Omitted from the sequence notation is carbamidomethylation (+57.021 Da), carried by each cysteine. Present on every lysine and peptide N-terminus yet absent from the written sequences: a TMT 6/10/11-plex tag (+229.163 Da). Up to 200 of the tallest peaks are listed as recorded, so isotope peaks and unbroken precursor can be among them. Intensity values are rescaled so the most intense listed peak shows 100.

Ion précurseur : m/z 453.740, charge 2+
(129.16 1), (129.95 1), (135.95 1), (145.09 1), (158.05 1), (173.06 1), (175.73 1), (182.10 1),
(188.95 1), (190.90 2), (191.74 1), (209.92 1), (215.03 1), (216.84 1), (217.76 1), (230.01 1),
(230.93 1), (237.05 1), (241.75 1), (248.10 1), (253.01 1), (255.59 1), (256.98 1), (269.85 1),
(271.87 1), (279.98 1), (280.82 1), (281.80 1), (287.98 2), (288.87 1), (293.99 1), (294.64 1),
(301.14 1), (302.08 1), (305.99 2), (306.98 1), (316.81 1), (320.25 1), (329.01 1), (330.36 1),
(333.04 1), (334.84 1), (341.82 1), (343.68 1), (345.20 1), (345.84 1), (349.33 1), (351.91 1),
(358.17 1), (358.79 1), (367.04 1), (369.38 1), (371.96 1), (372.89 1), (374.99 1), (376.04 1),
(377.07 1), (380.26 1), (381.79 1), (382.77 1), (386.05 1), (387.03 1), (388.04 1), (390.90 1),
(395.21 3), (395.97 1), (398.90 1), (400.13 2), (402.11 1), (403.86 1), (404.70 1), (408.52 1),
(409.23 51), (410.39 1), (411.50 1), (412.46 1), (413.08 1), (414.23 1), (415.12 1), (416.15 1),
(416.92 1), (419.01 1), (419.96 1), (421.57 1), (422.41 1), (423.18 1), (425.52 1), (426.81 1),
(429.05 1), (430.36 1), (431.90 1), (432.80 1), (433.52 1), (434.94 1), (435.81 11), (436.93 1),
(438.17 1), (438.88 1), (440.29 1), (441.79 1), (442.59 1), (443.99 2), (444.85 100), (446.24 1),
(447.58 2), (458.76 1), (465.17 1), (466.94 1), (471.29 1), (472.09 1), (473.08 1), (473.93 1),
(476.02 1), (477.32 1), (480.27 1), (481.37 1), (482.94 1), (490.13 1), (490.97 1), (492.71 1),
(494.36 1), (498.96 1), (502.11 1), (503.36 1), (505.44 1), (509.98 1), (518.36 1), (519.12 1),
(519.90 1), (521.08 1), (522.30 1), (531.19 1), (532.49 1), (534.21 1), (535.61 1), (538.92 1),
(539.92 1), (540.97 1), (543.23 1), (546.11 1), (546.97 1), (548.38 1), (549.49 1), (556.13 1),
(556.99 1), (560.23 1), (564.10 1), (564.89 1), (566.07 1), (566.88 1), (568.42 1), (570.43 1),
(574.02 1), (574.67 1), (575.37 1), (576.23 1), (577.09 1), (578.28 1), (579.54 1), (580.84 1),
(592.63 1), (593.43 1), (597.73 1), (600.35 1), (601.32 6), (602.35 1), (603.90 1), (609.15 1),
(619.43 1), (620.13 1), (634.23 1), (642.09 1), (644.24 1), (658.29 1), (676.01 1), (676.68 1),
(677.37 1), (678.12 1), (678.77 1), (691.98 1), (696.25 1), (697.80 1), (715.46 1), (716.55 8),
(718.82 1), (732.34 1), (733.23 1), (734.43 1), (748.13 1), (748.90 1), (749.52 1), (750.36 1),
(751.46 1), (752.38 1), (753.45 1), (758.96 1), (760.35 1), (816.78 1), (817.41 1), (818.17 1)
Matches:
1. GTGGVDTA [more likely than not, 70%]
Observed mass: 905.465 Da
Peak assignments: y2 (190.90) | prec-H2O^2+ (444.85) | b5 (601.32) | b5 isotope (602.35) | b6 (716.55)

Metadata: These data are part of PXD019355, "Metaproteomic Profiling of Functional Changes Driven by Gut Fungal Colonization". The biological material was derived from Mus musculus. Experimental condition: material: jejunal tissue. Protease for the digest: trypsin. Spectra were acquired by CID fragmentation; the instrument was Orbitrap Fusion Lumos. Fragment tolerance: 0.5 m/z.